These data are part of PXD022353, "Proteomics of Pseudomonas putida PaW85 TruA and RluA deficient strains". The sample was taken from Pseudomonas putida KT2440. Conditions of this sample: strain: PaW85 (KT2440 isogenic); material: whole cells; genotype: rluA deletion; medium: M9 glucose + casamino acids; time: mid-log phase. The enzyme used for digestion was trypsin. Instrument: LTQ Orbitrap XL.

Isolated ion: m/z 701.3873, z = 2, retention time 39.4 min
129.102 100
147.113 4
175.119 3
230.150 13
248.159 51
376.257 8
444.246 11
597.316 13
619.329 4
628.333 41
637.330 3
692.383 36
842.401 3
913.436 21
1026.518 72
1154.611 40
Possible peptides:
- VRQEAEEALKTK (good)
Modifications: none; Elemental formula: C59H104N18O21; Error: -1.6 ppm; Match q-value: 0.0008; Protein: Flagellar assembly protein FliH (fliH, Q88ET6); Organism: Pseudomonas putida; Neutral mass: 1400.760 Da
Peaks accounted for: 129.102 (y(1)-H2O), 147.113 (y(1)), 230.150 (y(2)-H2O), 248.159 (y(2)), 376.257 (y(3)), 619.329 (b(11)-H2O^2), 628.333 (b(11)^2), 692.383 (p-H2O^2), 842.401 (b(7)), 913.436 (b(8)), 1026.518 (b(9)), 1154.611 (b(10))